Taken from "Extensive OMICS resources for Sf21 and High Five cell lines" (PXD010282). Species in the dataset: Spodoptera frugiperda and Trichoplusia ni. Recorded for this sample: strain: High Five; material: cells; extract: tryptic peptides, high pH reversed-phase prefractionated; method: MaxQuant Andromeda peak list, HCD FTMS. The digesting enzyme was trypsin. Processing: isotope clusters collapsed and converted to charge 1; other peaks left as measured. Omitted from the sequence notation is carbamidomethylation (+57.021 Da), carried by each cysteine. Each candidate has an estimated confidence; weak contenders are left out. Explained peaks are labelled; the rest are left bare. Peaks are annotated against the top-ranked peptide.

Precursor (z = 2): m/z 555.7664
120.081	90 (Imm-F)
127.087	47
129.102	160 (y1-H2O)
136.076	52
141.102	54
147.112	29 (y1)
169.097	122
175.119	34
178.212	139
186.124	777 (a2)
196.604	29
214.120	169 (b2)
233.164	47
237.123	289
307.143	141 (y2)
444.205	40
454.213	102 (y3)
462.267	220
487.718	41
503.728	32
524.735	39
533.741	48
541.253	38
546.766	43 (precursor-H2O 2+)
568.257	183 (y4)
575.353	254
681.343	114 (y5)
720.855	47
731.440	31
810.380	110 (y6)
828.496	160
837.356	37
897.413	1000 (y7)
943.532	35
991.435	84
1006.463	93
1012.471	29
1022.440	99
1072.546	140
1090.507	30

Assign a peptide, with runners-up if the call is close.
NVSEINFCK
How sure: confident